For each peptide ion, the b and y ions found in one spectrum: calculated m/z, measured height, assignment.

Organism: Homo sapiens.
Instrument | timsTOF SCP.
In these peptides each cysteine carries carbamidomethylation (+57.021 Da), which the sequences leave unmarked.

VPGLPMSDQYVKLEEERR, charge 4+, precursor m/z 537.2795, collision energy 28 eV
254.15: 29 [b3];
331.22: 24 [y2];
367.23: 57 [b4];
416.22: 58 [y6²⁺];
464.29: 25 [b5];
480.27: 53 [y7²⁺];
529.80: 31 [y8²⁺];
595.33: 38 [b6];
611.33: 38 [y9²⁺];
675.36: 42 [y10²⁺];
732.88: 38 [y11²⁺];
776.39: 39 [y12²⁺];
797.39: 20 [b8];
831.43: 27 [y6];
841.91: 25 [y13²⁺];
843.92: 26 [b15²⁺];
890.44: 100 [y14²⁺];
925.44: 9 [b9];
975.49: 36 [y16²⁺];
1058.60: 13 [y8]

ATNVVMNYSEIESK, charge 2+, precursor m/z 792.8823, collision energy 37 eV
287.14: 75 [b3];
363.19: 100 [y3];
386.20: 95 [b4];
476.27: 72 [y4];
485.27: 71 [b5];
605.31: 76 [y5];
616.31: 42 [b6];
692.35: 38 [y6];
730.36: 54 [b7];
855.41: 80 [y7];
893.42: 62 [b8];
969.45: 28 [y8];
1100.49: 71 [y9];
1199.56: 26 [y10];
1222.58: 54 [b11];
1351.62: 62 [b12]

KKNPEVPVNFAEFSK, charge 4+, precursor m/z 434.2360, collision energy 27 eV
234.14: 70 [y2];
299.17: 52 [b5²⁺];
348.71: 58 [b6²⁺];
381.21: 84 [y3];
397.23: 100 [b7²⁺];
446.77: 97 [b8²⁺];
468.29: 28 [b4];
510.26: 58 [y4];
519.77: 47 [y9²⁺];
569.30: 57 [y10²⁺];
581.29: 45 [y5];
597.34: 59 [b5];
682.35: 26 [y12²⁺];
696.40: 46 [b6];
728.36: 27 [y6];
793.46: 49 [b7];
941.47: 41 [y8];
1006.57: 12 [b9]

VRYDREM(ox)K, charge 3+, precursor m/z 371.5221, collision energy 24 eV
256.18: 73 [b2];
267.64: 100 [b4²⁺];
290.15: 35 [y4²⁺];
345.69: 79 [b5²⁺];
410.21: 89 [b6²⁺];
419.24: 32 [b3];
423.19: 46 [y3];
483.73: 64 [b7²⁺];
507.25: 5 [y7²⁺];
534.27: 73 [b4];
579.29: 58 [y4]

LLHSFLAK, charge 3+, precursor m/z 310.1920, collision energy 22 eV
331.23: 92 [y3];
351.70: 100 [y6²⁺];
364.23: 78 [b3];
408.24: 98 [y7²⁺];
451.27: 63 [b4];
565.33: 83 [y5];
598.33: 72 [b5]

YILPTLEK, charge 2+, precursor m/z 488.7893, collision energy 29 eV
276.16: 37 [y2];
277.15: 37 [b2];
389.24: 96 [y3];
390.24: 39 [b3];
487.29: 34 [b4];
490.29: 33 [y4];
587.34: 95 [y5];
588.34: 57 [b5];
700.42: 100 [y6];
701.42: 74 [b6];
813.51: 34 [y7]

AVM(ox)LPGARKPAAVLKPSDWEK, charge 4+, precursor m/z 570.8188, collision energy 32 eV
318.15: 100 [b3];
431.23: 72 [b4];
462.23: 67 [y3];
664.29: 43 [y5];
670.86: 89 [y12²⁺];
761.35: 86 [y6];
848.48: 81 [y15²⁺];
889.44: 57 [y7];
925.52: 31 [y17²⁺];
1108.63: 46 [b11];
1624.92: 7 [y14]

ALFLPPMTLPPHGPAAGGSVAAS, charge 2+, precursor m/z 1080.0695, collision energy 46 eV
332.20: 96 [b3];
445.28: 57 [b4];
542.33: 50 [b5];
619.30: 32 [y8];
871.47: 56 [b8];
984.56: 24 [b9];
1175.58: 53 [y14];
1288.66: 100 [y15]

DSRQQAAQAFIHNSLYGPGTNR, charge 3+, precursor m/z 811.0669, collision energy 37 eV
301.16: 40 [y6²⁺];
359.17: 44 [b3];
478.73: 71 [b9²⁺];
487.23: 27 [b4];
544.28: 68 [y5];
601.31: 100 [y6];
608.30: 76 [y11²⁺];
608.81: 97 [b11²⁺];
615.28: 35 [b5];
677.34: 93 [b12²⁺];
734.36: 15 [b13²⁺];
738.37: 49 [y13²⁺];
764.37: 61 [y7];
777.87: 77 [b14²⁺];
834.42: 57 [b15²⁺];
877.45: 53 [y8];
908.96: 39 [y17²⁺];
915.95: 69 [b16²⁺];
956.45: 55 [b9];
964.48: 46 [y9];
1078.53: 29 [y10];
1475.74: 18 [y13]

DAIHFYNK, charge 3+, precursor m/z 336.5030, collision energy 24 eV
261.16: 74 [y2];
354.68: 85 [y5²⁺];
424.22: 79 [y3];
431.20: 23 [b7²⁺];
437.21: 24 [b4];
571.29: 42 [y4];
584.28: 66 [b5];
708.35: 100 [y5];
747.35: 17 [b6]

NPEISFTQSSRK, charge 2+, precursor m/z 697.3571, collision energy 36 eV
341.15: 36 [b3];
454.23: 41 [b4];
541.26: 100 [b5];
605.34: 30 [y5];
706.38: 30 [y6];
789.38: 24 [b7];
853.45: 37 [y7];
940.48: 51 [y8];
1053.57: 5 [y9]

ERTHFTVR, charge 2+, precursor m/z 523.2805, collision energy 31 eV
274.19: 75 [y2];
286.15: 100 [b2];
375.24: 51 [y3];
387.20: 96 [b3];
522.30: 62 [y4];
524.26: 84 [b4];
659.36: 88 [y5];
671.33: 86 [b5];
760.41: 74 [y6];
772.37: 56 [b6];
871.44: 78 [b7]